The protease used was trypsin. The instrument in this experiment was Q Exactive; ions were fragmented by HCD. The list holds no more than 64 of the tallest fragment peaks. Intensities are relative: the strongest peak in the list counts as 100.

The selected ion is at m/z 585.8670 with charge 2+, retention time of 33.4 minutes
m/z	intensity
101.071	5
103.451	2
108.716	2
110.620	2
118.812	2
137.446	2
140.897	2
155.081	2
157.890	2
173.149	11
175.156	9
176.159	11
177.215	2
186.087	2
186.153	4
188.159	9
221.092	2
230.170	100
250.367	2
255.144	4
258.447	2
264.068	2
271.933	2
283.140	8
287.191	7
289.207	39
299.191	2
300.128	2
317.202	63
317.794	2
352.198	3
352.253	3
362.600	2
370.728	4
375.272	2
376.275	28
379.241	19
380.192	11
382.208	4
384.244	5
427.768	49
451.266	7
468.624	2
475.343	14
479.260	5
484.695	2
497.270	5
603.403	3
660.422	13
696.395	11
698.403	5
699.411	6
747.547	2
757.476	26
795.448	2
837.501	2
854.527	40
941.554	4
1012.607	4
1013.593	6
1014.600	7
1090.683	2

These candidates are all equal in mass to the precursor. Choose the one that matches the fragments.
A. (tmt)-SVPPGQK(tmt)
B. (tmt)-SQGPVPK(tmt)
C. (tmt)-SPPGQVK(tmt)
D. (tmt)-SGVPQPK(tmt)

(tmt)-SPPGQVK(tmt), option C.

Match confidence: confident, 99%
Assigned peaks: immonium Q (101.071) | int PG (155.081) | int GQ (186.087) | intact tag (230.170) | int PGQ (283.140) | a1 (289.207) | b1 (317.202) | y5-NH3^2+ (370.728) | y1 (376.275) | y5^2+ (379.241) | int PPGQ (380.192) | int PGQV (382.208) | y6^2+ (427.768) | y2 (475.343) | int PPGQV (479.260) | y3 (603.403) | y4 (660.422) | y5 (757.476) | b6 (795.448) | y6-NH3 (837.501) | y6 (854.527)